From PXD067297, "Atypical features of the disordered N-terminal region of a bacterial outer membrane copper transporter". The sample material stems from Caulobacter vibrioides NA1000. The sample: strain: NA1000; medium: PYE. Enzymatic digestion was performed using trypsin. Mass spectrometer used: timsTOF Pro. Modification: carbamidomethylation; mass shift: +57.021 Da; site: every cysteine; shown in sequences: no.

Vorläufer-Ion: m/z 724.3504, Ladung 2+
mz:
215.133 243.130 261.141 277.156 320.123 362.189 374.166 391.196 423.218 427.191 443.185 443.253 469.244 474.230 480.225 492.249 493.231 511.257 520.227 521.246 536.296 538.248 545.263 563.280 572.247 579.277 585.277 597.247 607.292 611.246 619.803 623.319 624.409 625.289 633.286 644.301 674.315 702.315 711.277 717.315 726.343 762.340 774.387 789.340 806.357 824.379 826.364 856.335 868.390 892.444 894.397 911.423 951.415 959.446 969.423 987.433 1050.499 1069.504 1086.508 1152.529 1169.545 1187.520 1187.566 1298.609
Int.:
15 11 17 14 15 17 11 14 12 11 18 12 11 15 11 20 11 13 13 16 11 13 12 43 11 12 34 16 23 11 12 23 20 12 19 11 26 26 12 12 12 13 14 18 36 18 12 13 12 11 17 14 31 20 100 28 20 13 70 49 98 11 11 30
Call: LYNTASSSYVTLE
Confidence in the match: near certain, 99%
Other contenders: nothing close
Formula: C64H98N14O24; Calculated mass: 1446.6878 Da; Mass error: -1.1 ppm; Explained intensity: 46%; Bond coverage: 8 of 12; Protein: Methyl-accepting chemotaxis protein (CCNA_00543, A0A0H3C4X3); Specificity: one end was not made by the enzyme
Assignments:
261.141  y2
362.189  y3
277.156  b2
391.196  b3
492.249  b4
563.280  b5
824.379  b8
987.433  b9
1086.508  b10
1187.566  b11
243.130  y2-18
443.253  y4-18
374.166  b3-17
474.230  b4-18
545.263  b5-18
633.286  b6-17
806.357  b8-18
969.423  b9-18
1069.504  b10-17
1169.545  b11-18
959.446  a9